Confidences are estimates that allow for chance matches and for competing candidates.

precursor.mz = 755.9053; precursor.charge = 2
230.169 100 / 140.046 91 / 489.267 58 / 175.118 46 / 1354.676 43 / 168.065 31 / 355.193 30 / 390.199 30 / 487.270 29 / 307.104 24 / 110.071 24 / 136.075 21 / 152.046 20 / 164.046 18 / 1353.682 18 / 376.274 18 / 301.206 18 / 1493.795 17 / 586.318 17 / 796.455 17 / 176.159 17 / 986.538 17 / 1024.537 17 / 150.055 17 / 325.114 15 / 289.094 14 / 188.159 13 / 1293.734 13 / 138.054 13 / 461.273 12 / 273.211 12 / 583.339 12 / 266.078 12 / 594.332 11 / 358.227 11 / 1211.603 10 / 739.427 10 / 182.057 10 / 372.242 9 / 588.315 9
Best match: (+229.16)-AADTLGSYGSLAR, favoured, 80% or anything else, outside chance, 20%
Labelled peaks: y1 175.12, y10 1024.54, b1 301.21, b2 372.24, b3 487.27, b4 588.32, a1 273.21, immonium Y 136.08, whole tag 230.17

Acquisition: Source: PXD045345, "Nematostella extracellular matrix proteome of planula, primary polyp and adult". The analysed material came from Nematostella vectensis. Mesoglea decellularized with N-lauryl-sarcosinate and water washes; proteins solubilized in 1 M DTT at 90 °C, TCA precipitated, SP3 trypsin digestion, TMT10plex labelling pooled as TMT9plex, offline high pH RP fractionation, LC-MS/MS on Q Exactive. The sample: material: decellularized mesoglea (extracellular matrix). Protease used: trypsin. The instrument in this experiment was Q Exactive.